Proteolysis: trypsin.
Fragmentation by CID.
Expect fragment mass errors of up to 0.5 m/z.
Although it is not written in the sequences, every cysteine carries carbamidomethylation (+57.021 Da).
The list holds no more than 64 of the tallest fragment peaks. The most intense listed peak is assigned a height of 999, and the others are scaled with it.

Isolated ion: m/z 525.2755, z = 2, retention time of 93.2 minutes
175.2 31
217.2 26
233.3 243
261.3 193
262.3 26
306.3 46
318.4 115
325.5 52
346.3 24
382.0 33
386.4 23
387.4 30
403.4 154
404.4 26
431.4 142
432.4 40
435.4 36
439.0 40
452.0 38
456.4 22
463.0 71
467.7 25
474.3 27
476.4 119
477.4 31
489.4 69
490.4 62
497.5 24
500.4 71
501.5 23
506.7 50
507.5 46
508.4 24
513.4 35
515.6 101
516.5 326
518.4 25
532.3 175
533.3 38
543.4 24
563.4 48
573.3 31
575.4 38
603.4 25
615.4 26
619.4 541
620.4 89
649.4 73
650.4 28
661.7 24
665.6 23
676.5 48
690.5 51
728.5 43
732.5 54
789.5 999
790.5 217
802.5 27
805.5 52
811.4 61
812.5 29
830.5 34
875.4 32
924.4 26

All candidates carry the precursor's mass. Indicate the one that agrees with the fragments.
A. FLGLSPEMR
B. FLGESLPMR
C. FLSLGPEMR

Choice A (FLGLSPEMR).

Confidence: 0.99
Fragment matches: y_1 (175.2) | a_2 (233.3) | b_2 (261.3) | y_2 (306.3) | b_3 (318.4) | a_4 (403.4) | b_4 (431.4) | b_4 M+1 (432.4) | y_3 (435.4) | b_5-H2O (500.4) | b_5-H2O M+1 (501.5) | p-H2O 2+ (516.5) | b_5 (518.4) | y_4 (532.3) | y_4 M+1 (533.3) | b_6 (615.4) | y_5 (619.4) | y_5 M+1 (620.4) | y_6 (732.5) | y_7 (789.5) | y_7 M+1 (790.5) | b_8 (875.4)